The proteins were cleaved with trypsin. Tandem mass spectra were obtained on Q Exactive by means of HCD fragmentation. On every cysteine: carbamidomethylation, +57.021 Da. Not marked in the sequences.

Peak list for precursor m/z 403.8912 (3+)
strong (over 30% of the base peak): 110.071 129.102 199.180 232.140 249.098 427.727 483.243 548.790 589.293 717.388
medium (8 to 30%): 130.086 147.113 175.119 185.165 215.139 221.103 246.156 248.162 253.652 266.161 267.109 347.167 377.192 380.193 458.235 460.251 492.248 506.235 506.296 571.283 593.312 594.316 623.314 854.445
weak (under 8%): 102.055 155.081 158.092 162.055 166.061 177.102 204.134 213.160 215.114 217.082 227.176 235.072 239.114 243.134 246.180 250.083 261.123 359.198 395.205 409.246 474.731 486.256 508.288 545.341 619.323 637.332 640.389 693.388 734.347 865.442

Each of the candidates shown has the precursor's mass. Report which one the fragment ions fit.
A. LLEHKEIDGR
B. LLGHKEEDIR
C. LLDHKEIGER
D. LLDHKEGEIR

Result: A, LLEHKEIDGR.

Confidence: 99%
Marked peaks: y1 (175.119); y2 (232.140); y3 (347.167); y4 (460.251); y5 (589.293); y6 (717.388); y6^2 (359.198); y7 (854.445); y7^2 (427.727); y8^2 (492.248); y9^2 (548.790); b2 (227.176); y1-NH3 (158.092); y2-NH3 (215.114); y5-H2O (571.283); y8-H2O^2 (483.243); a2 (199.180); int(LE-CO) (215.139); int(EH-CO) (239.114); int(LE) (243.134); int(EH-H2O) (249.098); int(HK) (266.161); int(EH) (267.109); int(EHK-H2O) (377.192); int(LEH) (380.193); int(EHK) (395.205); int(KEID) (486.256); int(LEHK) (508.288); immonium E (102.055); immonium H (110.071)